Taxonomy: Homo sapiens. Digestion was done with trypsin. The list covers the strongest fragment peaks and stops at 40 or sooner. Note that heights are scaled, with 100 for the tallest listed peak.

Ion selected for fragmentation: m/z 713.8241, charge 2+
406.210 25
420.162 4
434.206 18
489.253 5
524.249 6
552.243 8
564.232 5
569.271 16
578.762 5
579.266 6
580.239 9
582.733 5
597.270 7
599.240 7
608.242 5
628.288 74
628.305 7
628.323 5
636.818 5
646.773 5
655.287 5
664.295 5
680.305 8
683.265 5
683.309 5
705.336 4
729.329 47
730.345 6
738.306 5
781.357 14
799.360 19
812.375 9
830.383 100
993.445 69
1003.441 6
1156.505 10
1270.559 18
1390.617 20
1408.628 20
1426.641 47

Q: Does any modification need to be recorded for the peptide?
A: Yes. To be listed: phosphorylation on Y10.

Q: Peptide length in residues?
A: 11 amino acid residues.

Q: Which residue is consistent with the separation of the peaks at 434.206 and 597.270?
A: gap=163.064; residue=tyrosine (Y); residue mass=163.063

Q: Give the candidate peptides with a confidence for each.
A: VGNYYTTPIY(ph)R
Match confidence: high, 99%

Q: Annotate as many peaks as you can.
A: 406.210 is a4; 434.206 is b4; 569.271 is a5; 578.762 is y8++; 579.266 is b5-H2O; 580.239 is b5-NH3; 597.270 is b5; 628.288 is y4; 655.287 is y10-H2O++; 664.295 is y10++; 680.305 is b6-H2O; 729.329 is y5; 781.357 is b7-H2O; 799.360 is b7; 812.375 is y6-H2O; 830.383 is y6; 993.445 is y7; 1156.505 is y8; 1270.559 is y9; 1426.641 is precursor

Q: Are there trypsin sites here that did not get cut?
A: Count: 0.